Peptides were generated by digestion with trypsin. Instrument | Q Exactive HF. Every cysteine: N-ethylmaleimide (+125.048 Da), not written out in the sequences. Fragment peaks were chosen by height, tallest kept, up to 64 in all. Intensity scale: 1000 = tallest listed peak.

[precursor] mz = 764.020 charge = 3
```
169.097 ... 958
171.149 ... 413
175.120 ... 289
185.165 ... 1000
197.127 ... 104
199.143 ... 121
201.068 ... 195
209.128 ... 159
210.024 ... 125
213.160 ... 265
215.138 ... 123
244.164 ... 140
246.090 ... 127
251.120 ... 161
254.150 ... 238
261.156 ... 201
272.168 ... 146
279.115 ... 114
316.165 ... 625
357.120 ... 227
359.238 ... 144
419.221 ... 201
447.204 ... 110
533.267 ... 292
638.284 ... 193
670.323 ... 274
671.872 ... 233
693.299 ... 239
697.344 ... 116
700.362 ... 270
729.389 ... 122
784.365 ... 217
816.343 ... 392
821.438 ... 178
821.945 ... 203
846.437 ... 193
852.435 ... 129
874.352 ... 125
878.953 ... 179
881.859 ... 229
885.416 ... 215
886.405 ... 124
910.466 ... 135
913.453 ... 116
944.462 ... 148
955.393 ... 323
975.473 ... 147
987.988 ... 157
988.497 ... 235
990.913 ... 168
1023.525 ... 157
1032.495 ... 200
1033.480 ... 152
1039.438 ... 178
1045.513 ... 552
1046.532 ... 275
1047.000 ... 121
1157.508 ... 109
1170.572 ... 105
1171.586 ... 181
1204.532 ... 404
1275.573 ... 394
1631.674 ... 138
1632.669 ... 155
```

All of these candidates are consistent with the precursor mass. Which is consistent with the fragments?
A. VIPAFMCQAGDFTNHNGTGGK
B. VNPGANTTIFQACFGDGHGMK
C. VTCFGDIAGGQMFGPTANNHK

Answer: A (VIPAFMCQAGDFTNHNGTGGK). Looking at matched b and y ions, we get 17 for A, 0 for B and 0 for C.

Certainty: near certain
What each peak is: a2+ (185.165), b2+ (213.160), y3+ (261.156), int PAF (316.165), y5+ (419.221), int PAFM (447.204), y6+ (533.267), y13++ (638.284), y7+ (670.323), y14-H2O++ (693.299), y8+ (784.365), y15++ (816.343), y16++ (881.859), y9+ (885.416), y17++ (955.393), y18++ (990.913), y10+ (1032.495), y19++ (1039.438), y12+ (1204.532), y13+ (1275.573), y15+ (1631.674), y15+ M+1 (1632.669)